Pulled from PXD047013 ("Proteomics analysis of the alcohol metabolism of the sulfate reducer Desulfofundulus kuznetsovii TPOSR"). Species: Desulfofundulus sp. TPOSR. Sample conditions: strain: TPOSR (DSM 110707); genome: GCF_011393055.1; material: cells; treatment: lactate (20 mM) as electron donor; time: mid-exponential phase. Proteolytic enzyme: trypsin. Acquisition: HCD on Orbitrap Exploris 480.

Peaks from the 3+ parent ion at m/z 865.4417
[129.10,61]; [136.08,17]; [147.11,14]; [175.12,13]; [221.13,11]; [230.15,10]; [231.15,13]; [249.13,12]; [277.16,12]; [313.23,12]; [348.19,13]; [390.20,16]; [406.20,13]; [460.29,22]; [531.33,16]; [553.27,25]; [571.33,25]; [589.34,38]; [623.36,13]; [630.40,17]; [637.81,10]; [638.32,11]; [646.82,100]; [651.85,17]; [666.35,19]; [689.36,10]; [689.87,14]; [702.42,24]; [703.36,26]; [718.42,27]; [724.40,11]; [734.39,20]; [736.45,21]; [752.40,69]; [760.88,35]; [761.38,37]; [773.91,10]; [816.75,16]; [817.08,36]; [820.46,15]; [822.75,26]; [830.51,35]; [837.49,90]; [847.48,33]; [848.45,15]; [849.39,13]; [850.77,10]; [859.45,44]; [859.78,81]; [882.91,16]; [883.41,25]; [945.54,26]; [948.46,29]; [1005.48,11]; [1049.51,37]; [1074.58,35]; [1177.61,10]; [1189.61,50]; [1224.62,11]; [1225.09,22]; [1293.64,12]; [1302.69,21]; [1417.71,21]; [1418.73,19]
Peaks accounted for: y1-H2O at 129.10; y1 at 147.11; a2 at 221.13; int(TK) at 230.15; b2 at 249.13; b3 at 348.19; y4 at 531.33; y5 at 630.40; b10-H2O^2 at 637.81; b10^2 at 646.82; y11^2 at 651.85; b11^2 at 703.36; b12^2 at 760.88; b12^2 isotope at 761.38; y7 at 830.51; parent-H2O^3 at 859.45; parent-NH3^3 at 859.78; b14^2 at 882.91; b14^2 isotope at 883.41; y8 at 945.54; b7 at 948.46; b8 at 1049.51; y9 at 1074.58; b9 at 1177.61; y10 at 1189.61; b20^2 at 1224.62; y11 at 1302.69; y12 at 1417.71
Candidate peptides:
1. TFVREEWTKDIDEDSLVRVEK (confidence 99%)
Molecular formula: C114H180N30O39
Calculated mass: 2593.3024 Da
Precursor mass error: +0.3 ppm
Intensity explained: 51%
Backbone bonds with an ion: 13 of 20
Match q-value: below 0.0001
Protein match: Putative transposase, YhgA-like (SAMN02745219_03524, A0A1M6MTU8)
Neutral mass: 2593.303 Da